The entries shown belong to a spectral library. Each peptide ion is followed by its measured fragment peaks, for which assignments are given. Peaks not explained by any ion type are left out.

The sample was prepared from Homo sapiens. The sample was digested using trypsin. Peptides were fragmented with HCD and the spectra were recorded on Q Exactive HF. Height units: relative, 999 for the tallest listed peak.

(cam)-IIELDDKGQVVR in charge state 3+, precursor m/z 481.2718
- 102.055;23 Imm-E
- 143.118;999 a1
- 158.093;17 y1-17
- 175.119;158 y1
- 201.123;56 internal LD-28
- 215.139;202 internal IE-28
- 225.123;42 internal IE-18
- 229.118;23 internal LD
- 243.133;125 internal IE
- 244.130;31 internal DK
- 256.201;278 a2
- 257.161;16 y2-17
- 274.187;45 y2
- 284.196;35 b2
- 343.719;75 y6^2
- 373.255;59 y3
- 401.231;106 y7^2
- 413.238;30 b3
- 450.235;22 y8-17^2
- 458.746;80 y8^2
- 472.240;17 internal LDDK
- 501.312;40 y4
- 515.288;157 y9^2
- 541.312;23 y5-17
- 558.335;366 y5
- 570.803;174 y10-18^2
- 579.809;159 y10^2
- 636.350;90 y11^2
- 641.352;21 b5
- 686.430;117 y6
- 801.459;96 y7
- 916.483;165 y8
- 1029.572;63 y9
- 1158.609;16 y10
Chance of being right: 90%

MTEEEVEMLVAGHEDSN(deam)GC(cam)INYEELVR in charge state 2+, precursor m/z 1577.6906
- 274.187;44 y2
- 387.270;95 y3
- 388.134;43 internal EEE
- 489.183;60 internal TEEE
- 491.180;80 b4
- 516.313;132 y4
- 620.222;162 b5
- 645.354;77 y5
- 719.290;147 b6
- 808.417;91 y6
- 830.318;99 b7-18
- 848.332;318 b7
- 922.462;152 y7
- 979.373;248 b8
- 982.432;55 y17^2
- 1031.963;44 y18^2
- 1035.546;63 y8
- 1074.442;70 b9-18
- 1088.500;52 y19^2
- 1092.456;223 b9
- 1154.025;110 y20^2
- 1191.524;105 b10
- 1195.573;51 y9
- 1218.545;93 y21^2
- 1252.595;999 y10
- 1268.079;86 y22^2
- 1332.597;48 y23^2
- 1349.609;63 y11-18
- 1367.623;170 y11
- 1454.656;399 y12
- 1568.672;280 p-18^2
- 1585.684;84 b14
- 1698.724;250 y14
- 1700.712;165 b15
- 1787.747;56 b16
- 1835.789;249 y15
- 1875.791;49 y16-17
- 1892.813;624 y16
- 1902.778;268 b17
- 1945.844;47 y17-18
- 1963.825;769 y17
- 2062.892;353 y18
- 2175.980;153 y19
- 2307.017;83 y20
- 2436.055;72 y21
Chance of being right: 99%

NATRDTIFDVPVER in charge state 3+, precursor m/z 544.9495
- 120.081;450 Imm-F
- 158.092;102 a2
- 169.134;57 internal VP-28
- 175.119;178 y1
- 186.088;40 b2
- 197.129;44 internal VP
- 235.108;33 internal FD-28
- 250.645;252 y4^2
- 263.103;177 internal FD
- 269.123;17 b3-18
- 287.135;39 b3
- 300.181;16 y5^2
- 304.161;62 y2
- 312.154;11 internal DVP
- 321.154;29 b6-18^2
- 326.171;14 internal PVE
- 330.161;29 b6^2
- 403.230;105 y3
- 483.255;68 y4-17
- 500.283;999 y4
- 599.352;251 y5
- 641.300;59 b6-18
- 642.287;45 b6-17
- 659.311;264 b6
- 714.379;244 y6
- 724.379;73 y12^2
- 744.406;113 a7
- 755.364;54 b7-17
- 759.904;15 y13^2
- 772.396;245 b7
- 861.445;170 y7
- 919.462;41 b8
- 1017.475;71 b9-17
- 1034.490;459 b9
- 1133.559;14 b10
Chance of being right: 99%